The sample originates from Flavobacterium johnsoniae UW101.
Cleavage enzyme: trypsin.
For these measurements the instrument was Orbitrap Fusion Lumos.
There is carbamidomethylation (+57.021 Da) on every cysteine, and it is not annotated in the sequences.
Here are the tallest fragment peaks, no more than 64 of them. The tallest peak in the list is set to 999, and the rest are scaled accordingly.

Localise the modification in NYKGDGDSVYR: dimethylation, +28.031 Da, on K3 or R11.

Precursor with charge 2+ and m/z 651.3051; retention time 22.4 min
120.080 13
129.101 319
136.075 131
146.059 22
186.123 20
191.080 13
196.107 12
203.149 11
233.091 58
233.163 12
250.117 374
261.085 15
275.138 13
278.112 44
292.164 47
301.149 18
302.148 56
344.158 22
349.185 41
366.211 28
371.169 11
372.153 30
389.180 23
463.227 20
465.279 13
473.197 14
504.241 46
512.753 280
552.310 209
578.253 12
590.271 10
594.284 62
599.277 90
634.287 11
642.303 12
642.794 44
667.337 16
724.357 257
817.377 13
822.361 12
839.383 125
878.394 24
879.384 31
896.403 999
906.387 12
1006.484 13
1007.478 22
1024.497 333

Modified at R11: NYKGDGDSVYR[+28.0313]. A fit to y_4+ at 552.310, y_6+ at 724.357 and y_8+ at 896.403 is obtained with R11 and not with K3.

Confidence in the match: 0.90
Peaks accounted for:
203.149  y_1+
366.211  y_2+
465.279  y_3+
552.310  y_4+
667.337  y_5+
724.357  y_6+
839.383  y_7+
896.403  y_8+
1024.497  y_9+
512.753  y_9++
594.284  y_10++
278.112  b_2+
463.227  b_4+
578.253  b_5+
186.123  y_1-NH3+
349.185  y_2-NH3+
822.361  y_7-NH3+
878.394  y_8-H2O+
879.384  y_8-NH3+
1006.484  y_9-H2O+
1007.478  y_9-NH3+
504.241  y_9-NH3++
261.085  b_2-NH3+
389.180  b_3-NH3+
250.117  a_2+
642.303  parent-H2O++
642.794  parent-NH3++
292.164  YK internal
301.149  KGD internal
136.075  Imm-Y